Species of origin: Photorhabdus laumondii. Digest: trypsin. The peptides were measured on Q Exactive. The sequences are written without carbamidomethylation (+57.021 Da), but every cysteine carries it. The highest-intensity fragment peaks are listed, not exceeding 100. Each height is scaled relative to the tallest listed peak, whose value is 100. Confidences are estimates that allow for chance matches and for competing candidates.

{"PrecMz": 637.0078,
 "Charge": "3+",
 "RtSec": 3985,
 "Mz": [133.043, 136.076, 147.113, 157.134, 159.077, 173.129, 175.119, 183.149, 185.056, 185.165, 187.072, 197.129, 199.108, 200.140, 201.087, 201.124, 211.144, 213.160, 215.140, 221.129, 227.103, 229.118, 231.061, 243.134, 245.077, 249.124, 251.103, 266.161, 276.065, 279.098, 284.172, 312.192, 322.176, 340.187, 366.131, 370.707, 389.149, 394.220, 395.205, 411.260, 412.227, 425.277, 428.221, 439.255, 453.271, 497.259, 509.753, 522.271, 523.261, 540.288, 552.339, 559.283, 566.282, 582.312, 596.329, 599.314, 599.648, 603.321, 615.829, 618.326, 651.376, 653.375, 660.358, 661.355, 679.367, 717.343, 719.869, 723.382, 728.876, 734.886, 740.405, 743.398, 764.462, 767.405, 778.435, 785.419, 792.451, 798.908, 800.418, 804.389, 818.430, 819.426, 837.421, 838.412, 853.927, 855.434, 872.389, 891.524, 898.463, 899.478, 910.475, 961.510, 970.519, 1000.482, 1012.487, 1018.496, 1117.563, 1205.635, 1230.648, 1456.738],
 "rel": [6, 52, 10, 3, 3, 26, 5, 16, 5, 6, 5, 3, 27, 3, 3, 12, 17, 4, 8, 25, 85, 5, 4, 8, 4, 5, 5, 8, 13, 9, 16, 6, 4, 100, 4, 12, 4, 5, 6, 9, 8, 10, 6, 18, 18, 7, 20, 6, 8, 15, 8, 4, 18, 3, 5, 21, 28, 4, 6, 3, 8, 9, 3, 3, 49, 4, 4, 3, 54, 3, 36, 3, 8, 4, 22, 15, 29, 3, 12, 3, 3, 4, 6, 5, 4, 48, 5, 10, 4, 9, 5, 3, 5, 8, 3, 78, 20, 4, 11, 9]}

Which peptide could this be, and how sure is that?
1. LPELPELVYDSLQQHK 99%

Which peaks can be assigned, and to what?
136.076 -> immonium Y, 147.113 -> y1, 173.129 -> int(SL-CO), 183.149 -> a2, 185.165 -> int(LV-CO), 199.108 -> int(PE-CO), 201.124 -> int(SL), 211.144 -> b2, 213.160 -> int(LV), 215.140 -> int(EL-CO), 227.103 -> int(PE), 243.134 -> int(EL), 251.103 -> int(YD-CO), 266.161 -> y2-H2O, 279.098 -> int(YD), 284.172 -> y2, 312.192 -> a3, 322.176 -> b3-H2O, 340.187 -> b3, 366.131 -> int(YDS), 370.707 -> y6^2, 394.220 -> y3-H2O, 395.205 -> y3-NH3, 412.227 -> y3, 425.277 -> a4, 428.221 -> y7^2, 439.255 -> int(PELV), 453.271 -> b4, 509.753 -> y8^2, 522.271 -> y4-H2O, 523.261 -> y4-NH3, 540.288 -> y4, 559.283 -> y9^2, 566.282 -> int(PELPE), 599.314 -> y15^3, 599.648 -> y15^3+i, 615.829 -> y10^2, 651.376 -> a6, 653.375 -> y5, 661.355 -> b6-H2O, 679.367 -> b6, 717.343 -> int(PELVYD), 719.869 -> y12-H2O^2, 723.382 -> y6-NH3, 728.876 -> y12^2, 740.405 -> y6, 764.462 -> a7, 785.419 -> y13^2, 792.451 -> b7, 837.421 -> y7-H2O, 838.412 -> y7-NH3, 855.434 -> y7, 891.524 -> b8, 898.463 -> y15^2, 1000.482 -> y8-H2O, 1018.496 -> y8, 1117.563 -> y9, 1230.648 -> y10, 1456.738 -> y12